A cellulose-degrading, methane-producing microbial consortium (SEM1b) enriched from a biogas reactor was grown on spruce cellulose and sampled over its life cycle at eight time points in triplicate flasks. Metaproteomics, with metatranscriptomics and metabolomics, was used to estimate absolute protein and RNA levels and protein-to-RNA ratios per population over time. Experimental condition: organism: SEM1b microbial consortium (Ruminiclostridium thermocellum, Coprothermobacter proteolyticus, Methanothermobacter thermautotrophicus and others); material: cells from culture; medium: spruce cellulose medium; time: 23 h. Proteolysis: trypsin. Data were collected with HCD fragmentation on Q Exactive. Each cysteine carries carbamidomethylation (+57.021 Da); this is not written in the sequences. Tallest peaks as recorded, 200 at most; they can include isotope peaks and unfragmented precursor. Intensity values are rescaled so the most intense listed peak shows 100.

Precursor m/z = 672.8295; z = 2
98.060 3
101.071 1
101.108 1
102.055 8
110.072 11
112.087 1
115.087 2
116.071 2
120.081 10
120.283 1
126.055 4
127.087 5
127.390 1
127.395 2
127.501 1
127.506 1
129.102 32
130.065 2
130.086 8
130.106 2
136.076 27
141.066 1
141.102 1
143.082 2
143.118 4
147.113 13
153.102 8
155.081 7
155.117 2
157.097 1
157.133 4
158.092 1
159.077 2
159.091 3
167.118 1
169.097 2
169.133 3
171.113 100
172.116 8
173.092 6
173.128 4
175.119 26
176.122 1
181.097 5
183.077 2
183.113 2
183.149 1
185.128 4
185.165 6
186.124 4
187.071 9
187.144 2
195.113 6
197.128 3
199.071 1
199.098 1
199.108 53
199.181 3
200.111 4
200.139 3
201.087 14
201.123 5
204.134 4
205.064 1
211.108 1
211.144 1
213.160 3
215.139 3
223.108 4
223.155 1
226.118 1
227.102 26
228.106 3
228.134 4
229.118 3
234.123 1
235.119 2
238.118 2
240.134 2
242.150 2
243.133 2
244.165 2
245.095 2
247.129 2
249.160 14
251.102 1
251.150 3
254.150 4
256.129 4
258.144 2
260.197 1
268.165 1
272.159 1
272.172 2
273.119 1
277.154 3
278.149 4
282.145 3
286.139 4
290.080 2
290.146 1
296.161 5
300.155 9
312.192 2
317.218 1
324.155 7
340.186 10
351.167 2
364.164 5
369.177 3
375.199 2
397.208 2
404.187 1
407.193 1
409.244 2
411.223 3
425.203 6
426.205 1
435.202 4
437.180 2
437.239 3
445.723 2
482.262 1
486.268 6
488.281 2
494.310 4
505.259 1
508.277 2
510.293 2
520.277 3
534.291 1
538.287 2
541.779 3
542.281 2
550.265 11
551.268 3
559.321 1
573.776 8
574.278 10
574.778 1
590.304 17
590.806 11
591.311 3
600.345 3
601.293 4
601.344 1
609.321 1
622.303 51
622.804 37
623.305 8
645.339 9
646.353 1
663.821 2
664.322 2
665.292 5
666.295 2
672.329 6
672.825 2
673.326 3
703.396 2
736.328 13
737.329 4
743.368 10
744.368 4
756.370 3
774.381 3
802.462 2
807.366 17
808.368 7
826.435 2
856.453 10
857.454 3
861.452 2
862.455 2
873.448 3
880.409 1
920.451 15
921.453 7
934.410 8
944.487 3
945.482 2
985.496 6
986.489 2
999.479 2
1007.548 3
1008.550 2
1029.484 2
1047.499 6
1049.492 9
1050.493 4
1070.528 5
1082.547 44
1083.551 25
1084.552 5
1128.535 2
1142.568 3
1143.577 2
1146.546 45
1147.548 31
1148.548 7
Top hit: TPPELAADIM[Oxidation]DR - 99%
Elemental formula: C56H93N15O21S
Theoretical neutral mass: 1343.6391 Da
Error: +4.0 ppm
Intensity explained: 67%
Bond coverage: 11 of 11
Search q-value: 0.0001
Fragment annotation:
102.055	E immonium
112.087	R-NH3 immonium
115.087	int. AA-CO
143.082	int. AA
157.133	int. LA-CO
158.092	y1-NH3+
159.077	int. AD-CO
167.118	int. PP-CO
171.113	a2+
172.116	a2+ 13C
175.119	y1+
176.122	y1+ 13C
181.097	b2-H2O+
185.128	int. LA
187.071	int. AD
195.113	int. PP
199.108	b2+
200.111	b2+ 13C
201.123	int. DI-CO
215.139	int. EL-CO
227.102	int. PE
228.106	int. PE 13C
229.118	int. DI
243.133	int. EL
268.165	a3+
273.119	y2-NH3+
278.149	b3-H2O+
290.146	y2+
296.161	b3+
300.155	int. ADI
324.155	int. PPE
340.186	int. PEL
397.208	a4+
404.187	y7++
407.193	b4-H2O+
411.223	int. PELA
425.203	b4+
426.205	b4+ 13C
437.180	y3+
437.239	int. PPEL
482.262	int. PELAA
486.268	y4-CH4SO+
508.277	int. PPELA
510.293	a5+
520.277	b5-H2O+
538.287	b5+
541.779	y10-CH4SO++
542.281	y10-CH4SO++ 13C
550.265	y4+
551.268	y4+ 13C
573.776	y10++
574.278	y10++ 13C
574.778	y10++ 13C2
590.304	y11-CH4SO++
590.806	y11-CH4SO++ 13C
591.311	y11-CH4SO++ 13C2
601.293	y5-CH4SO+
609.321	b6+
622.303	y11++
622.804	y11++ 13C
623.305	y11++ 13C2
663.821	parent-H2O++
664.322	parent-H2O++ 13C
665.292	y5+
666.295	y5+ 13C
672.329	y6-CH4SO+
672.825	parent++
673.326	y6-CH4SO+ 13C
736.328	y6+
737.329	y6+ 13C
743.368	y7-CH4SO+
744.368	y7-CH4SO+ 13C
807.366	y7+
808.368	y7+ 13C
856.453	y8-CH4SO+
857.454	y8-CH4SO+ 13C
920.451	y8+
921.453	y8+ 13C
985.496	y9-CH4SO+
1049.492	y9+
1050.493	y9+ 13C
1082.547	y10-CH4SO+
1083.551	y10-CH4SO+ 13C
1084.552	y10-CH4SO+ 13C2
1128.535	y10-H2O+
1146.546	y10+
1147.548	y10+ 13C
1148.548	y10+ 13C2